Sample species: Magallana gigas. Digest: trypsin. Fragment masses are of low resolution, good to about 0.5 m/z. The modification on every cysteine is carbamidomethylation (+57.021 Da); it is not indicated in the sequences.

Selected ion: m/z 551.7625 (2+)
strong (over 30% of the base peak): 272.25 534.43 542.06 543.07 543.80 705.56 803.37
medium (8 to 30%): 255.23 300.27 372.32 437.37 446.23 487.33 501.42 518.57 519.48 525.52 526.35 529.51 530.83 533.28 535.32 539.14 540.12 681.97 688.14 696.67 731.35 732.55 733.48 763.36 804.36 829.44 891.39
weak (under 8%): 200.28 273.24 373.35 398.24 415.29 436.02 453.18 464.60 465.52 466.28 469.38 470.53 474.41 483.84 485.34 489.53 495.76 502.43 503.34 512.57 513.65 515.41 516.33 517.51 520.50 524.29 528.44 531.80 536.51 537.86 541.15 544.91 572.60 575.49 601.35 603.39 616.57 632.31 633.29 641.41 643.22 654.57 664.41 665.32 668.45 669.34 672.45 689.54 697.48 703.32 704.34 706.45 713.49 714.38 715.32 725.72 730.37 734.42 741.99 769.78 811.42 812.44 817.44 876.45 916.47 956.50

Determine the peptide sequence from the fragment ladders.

Given a precursor m/z of 551.7625 and a charge of 2+, the neutral mass equals 1101.510 Da.

The y series is read from the C-terminus and starts from water plus a proton (19.018):
y ion 372.32: +353.30 = unidentified residues
y ion 487.33: +115.01 = D
y ion 601.35: +114.02 = N
y ion 688.14: +86.79 = S
y ion 803.37: +115.23 = D
y ion 916.47: +113.10 = L/I
Delta (MH+ - last y): 186.05 = W

Start at 1.007 (a proton) and follow the b series from the N-terminus:
b2 300.27: +299.26 = a gap (could be L/I + W, in either order)
b3 415.29: +115.02 = D
b ion 731.35: +316.06 = a gap (could be C(+57.02) + R, in either order)
b ion 956.50: +225.15 = a gap (could be K/Q + P, in either order)
Interval from the last b ion to the full peptide (MH+ less H2O): 128.01 = K/Q

What the steps support is WLDSND{225.15}(K/Q); they leave the rest open. Any L could be I.

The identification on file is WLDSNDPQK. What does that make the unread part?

The gap of 225.15 is PQ, calculated 225.111.
Peptide mass: 1101.509 Da (calculated).

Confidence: confident
Identified fragments: y3 at 372.32, y4 at 487.33, y5 at 601.35, y6 at 688.14, y7 at 803.37, y8 at 916.47, b2 at 300.27, b3 at 415.29, b6 at 731.35, b8 at 956.50, y4-H2O at 469.38, b6-NH3 at 714.38, b7-NH3 at 811.42, a2 at 272.25, p-H2O^2 at 543.07, y3 isotope at 373.35, b6-NH3 isotope at 715.32, y7 isotope at 804.36